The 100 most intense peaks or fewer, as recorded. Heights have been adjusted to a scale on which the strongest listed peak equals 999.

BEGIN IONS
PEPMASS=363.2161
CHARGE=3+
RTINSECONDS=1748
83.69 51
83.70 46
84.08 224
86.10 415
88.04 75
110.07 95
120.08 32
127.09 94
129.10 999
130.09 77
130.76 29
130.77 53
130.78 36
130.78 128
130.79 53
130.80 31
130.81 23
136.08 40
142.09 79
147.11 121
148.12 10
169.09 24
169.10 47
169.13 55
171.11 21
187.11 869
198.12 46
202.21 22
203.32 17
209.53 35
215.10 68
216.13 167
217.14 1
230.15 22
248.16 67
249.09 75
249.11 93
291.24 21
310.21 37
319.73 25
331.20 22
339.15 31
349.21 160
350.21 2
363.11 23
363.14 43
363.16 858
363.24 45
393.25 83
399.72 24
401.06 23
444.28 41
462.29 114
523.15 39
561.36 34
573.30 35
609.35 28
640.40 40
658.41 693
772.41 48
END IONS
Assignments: immonium K-NH3 = 84.08; immonium L/I = 86.10; a1 = 88.04; y1-H2O = 129.10; y1-NH3 = 130.09; y1 = 147.11; y1 13C = 148.12; a2 = 187.11; int. SK-H2O = 198.12; b2 = 215.10; int. SK = 216.13; int. SK 13C = 217.14; y2-H2O = 230.15; y2 = 248.16; int. PVL = 310.21; y3-H2O = 331.20; y3 = 349.21; y3 13C = 350.21; y4-H2O = 444.28; y4 = 462.29; y5 = 561.36; y6-H2O = 640.40; y6 = 658.41
Top candidate: DVSKPVLTTK [0.99]
Modified residues: none
Monoisotopic mass: 1086.6285 Da
Explained intensity: 63%
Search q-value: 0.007
Observed mass: 1086.626 Da

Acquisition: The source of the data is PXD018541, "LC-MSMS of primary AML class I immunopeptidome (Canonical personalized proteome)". The sample was sourced from Homo sapiens. Conditions of this sample: material: leukemic blasts; clinical group: acute myeloid leukemia; extract: MHC class I peptides. The peptides under study were measured in the absence of a protease digestion step. MS/MS acquired on Q Exactive HF.